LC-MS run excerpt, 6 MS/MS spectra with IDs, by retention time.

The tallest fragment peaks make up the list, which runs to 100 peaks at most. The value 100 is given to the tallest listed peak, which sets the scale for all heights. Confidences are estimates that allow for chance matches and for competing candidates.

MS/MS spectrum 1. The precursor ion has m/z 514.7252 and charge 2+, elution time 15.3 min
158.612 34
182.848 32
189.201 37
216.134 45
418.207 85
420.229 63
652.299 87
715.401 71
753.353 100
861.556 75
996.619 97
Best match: M(+15.99)QTSFGADR
Est. probability: 0.90
PTMs: oxidation on M1
Chemical formula: C41H65N13O16S
Theoretical neutral mass: 1027.4393 Da
Share of listed intensity explained: 37%
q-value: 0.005
Fragment assignments: 418.207 y4; 652.299 y6; 753.353 y7

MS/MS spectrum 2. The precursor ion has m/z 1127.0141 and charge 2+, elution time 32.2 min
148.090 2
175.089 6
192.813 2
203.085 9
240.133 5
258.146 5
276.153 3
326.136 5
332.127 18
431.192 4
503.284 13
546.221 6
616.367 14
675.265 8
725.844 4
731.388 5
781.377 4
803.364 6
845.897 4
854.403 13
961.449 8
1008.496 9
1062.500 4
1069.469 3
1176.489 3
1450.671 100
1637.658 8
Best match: AMEVDEKPTEDYNDIGGLEK
Est. probability: 0.99
PTMs: none
Chemical formula: C95H149N23O38S
Theoretical neutral mass: 2252.0155 Da
Share of listed intensity explained: 91%
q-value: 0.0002
Fragment assignments: 175.089 a2; 203.085 b2; 258.146 y2-18; 276.153 y2; 332.127 b3; 431.192 b4; 503.284 y5; 546.221 b5; 616.367 y6; 675.265 b6; 725.844 y13(2+); 731.388 y7; 781.377 y14-17(2+); 803.364 b7; 845.897 y15-17(2+); 854.403 y15(2+); 961.449 y17(2+); 1008.496 y9; 1450.671 y13; 1637.658 b14

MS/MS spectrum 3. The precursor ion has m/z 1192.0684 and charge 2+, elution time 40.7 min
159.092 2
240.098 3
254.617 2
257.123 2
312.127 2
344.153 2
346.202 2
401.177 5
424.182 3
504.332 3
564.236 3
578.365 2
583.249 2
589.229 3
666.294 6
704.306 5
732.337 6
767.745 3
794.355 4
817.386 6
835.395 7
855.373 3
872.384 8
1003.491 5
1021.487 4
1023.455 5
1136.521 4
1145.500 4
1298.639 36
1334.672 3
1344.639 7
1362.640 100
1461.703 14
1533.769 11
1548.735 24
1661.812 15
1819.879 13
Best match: GSQQYSALSVPELTQQM(+15.99)WDAK
Est. probability: 0.98
PTMs: oxidation on M17
Chemical formula: C103H159N27O36S
Theoretical neutral mass: 2382.1162 Da
Share of listed intensity explained: 81%
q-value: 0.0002
Fragment assignments: 159.092 imm(W); 257.123 int(QQ); 344.153 int(SQQ); 401.177 b4; 564.236 b5; 666.294 y5; 704.306 b7-18; 794.355 y6; 817.386 b8-18; 835.395 b8; 1003.491 b10-18; 1021.487 b10; 1023.455 y8; 1136.521 y9; 1298.639 y11-64; 1344.639 y11-18; 1362.640 y11; 1461.703 b14; 1548.735 y13; 1661.812 y14; 1819.879 y16

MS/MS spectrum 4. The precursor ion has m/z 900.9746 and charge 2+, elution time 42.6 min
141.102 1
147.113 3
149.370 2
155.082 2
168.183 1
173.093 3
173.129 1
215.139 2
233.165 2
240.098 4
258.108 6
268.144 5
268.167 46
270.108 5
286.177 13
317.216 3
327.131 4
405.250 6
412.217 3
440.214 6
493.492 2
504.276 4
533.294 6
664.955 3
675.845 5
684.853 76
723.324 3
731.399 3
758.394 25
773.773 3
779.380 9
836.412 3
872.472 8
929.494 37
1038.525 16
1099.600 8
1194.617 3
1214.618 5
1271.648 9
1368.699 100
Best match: ATLFPGDGIGPEIAESVK
Est. probability: 0.99
PTMs: none
Chemical formula: C81H129N19O27
Theoretical neutral mass: 1799.9305 Da
Share of listed intensity explained: 81%
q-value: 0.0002
Fragment assignments: 147.113 y1; 155.082 b2-18; 173.093 b2; 215.139 int(TL); 268.167 b3-18; 270.108 int(PGD); 286.177 b3; 327.131 int(PGDG); 440.214 int(PGDGI); 533.294 y5; 675.845 y14-18(2+); 684.853 y14(2+); 758.394 y15(2+); 872.472 y8; 929.494 y9; 1099.600 y11; 1214.618 y12; 1271.648 y13; 1368.699 y14

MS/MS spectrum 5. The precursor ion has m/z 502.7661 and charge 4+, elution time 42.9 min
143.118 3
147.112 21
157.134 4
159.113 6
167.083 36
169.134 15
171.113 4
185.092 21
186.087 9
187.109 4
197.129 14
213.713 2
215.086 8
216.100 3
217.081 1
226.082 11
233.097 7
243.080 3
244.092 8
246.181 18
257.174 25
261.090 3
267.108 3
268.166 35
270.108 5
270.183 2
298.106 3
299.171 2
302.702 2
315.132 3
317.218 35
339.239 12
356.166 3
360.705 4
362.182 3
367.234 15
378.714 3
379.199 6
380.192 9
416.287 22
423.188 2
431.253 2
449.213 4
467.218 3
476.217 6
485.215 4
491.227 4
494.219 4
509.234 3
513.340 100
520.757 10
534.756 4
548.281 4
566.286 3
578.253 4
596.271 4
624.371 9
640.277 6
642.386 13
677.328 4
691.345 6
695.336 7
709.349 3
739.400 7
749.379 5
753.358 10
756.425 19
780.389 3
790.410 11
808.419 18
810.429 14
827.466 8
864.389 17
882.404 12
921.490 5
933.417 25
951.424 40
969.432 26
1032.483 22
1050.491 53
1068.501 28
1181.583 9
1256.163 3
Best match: EMLEHLESVLANEPVAVK
Est. probability: 0.99
PTMs: none
Chemical formula: C88H146N22O29S
Theoretical neutral mass: 2007.0347 Da
Share of listed intensity explained: 72%
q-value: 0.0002
Fragment assignments: 143.118 int(VA-28); 147.112 y1; 159.113 y3(2+); 169.134 int(PV-28); 171.113 int(VA); 186.087 int(AN); 187.109 int(SV); 197.129 int(PV); 216.100 int(NE-28); 217.081 int(ES); 226.082 int(NE-18); 233.097 a2; 243.080 b2-18; 244.092 int(NE); 246.181 y2; 257.174 y5(2+); 261.090 b2; 267.108 int(EH); 268.166 int(PVA); 270.183 int(VAV); 299.171 int(LAN); 315.132 int(ANE); 317.218 y3; 356.166 b3-18; 362.182 int(LEH-18); 367.234 int(PVAV); 378.714 y7(2+); 380.192 int(LEH); 416.287 y4; 476.217 b8-18(2+); 485.215 b8(2+); 509.234 int(EHLE); 513.340 y5; 534.756 b9(2+); 624.371 y6-18; 640.277 b5; 642.386 y6; 739.400 y7-17; 753.358 b6; 756.425 y7; 810.429 y8-17; 827.466 y8; 864.389 b7-18; 882.404 b7; 951.424 b8-18; 969.432 b8; 1050.491 b9-18; 1068.501 b9; 1181.583 b10

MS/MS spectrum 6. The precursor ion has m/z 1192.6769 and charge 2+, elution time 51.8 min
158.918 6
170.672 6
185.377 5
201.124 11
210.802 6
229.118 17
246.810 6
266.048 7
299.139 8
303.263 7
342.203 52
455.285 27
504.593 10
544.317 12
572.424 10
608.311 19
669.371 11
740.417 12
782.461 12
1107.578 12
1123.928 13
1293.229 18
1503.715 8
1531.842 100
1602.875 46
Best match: DILLLDVAPLTLGIETVGGVM(+15.99)TK
Est. probability: 0.90
PTMs: oxidation on M21
Chemical formula: C107H186N24O34S
Theoretical neutral mass: 2383.3284 Da
Share of listed intensity explained: 67%
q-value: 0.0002
Fragment assignments: 201.124 a2; 229.118 b2; 342.203 b3; 455.285 b4; 608.311 y6; 782.461 b7; 1107.578 y11; 1531.842 y15; 1602.875 y16

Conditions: Source species: Arabidopsis thaliana. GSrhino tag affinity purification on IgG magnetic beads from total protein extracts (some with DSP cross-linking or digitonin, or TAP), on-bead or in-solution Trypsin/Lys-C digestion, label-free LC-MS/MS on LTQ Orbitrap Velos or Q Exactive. The protein sample was treated with trypsin for digestion.